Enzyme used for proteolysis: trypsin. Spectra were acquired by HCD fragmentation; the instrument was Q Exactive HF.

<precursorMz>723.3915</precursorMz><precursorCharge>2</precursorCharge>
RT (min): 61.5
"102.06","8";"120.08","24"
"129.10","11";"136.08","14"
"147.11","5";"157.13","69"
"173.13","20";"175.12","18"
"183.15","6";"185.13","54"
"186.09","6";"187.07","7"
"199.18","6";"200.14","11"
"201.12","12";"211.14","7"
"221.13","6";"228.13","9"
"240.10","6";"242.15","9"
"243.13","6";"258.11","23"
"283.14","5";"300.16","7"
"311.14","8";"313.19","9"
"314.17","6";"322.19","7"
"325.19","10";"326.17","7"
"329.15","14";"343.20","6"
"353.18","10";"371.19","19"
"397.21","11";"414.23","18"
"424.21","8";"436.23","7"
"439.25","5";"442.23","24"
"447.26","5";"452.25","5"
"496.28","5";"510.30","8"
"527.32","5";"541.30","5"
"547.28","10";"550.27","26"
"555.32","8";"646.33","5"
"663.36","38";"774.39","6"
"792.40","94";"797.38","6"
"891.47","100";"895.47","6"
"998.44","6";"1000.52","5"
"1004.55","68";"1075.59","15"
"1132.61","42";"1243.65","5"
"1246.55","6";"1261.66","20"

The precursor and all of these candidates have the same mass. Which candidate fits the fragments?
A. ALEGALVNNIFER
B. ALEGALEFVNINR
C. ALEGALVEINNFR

Best fit: C
b and y ions matched in the spectrum: 12 for A, 11 for B and 16 for C.

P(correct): 0.99
Fragment matches:
immonium E	102.06
immonium F	120.08
a2	157.13
y1	175.12
b2	185.13
int. EG	187.07
int. IN-28	200.14
int. IN	228.13
int. EGA-18	240.10
int. GAL	242.15
int. LE	243.13
int. EGA	258.11
int. LEG	300.16
b3	314.17
y2	322.19
a4	343.20
b4-18	353.18
b4	371.19
a5	414.23
b5-18	424.21
y3	436.23
b5	442.23
a6	527.32
y4	550.27
b6	555.32
y5-17	646.33
y5	663.36
y6-18	774.39
y6	792.40
y7	891.47
y8	1004.55
y9	1075.59
y10	1132.61
y11-18	1243.65
y11	1261.66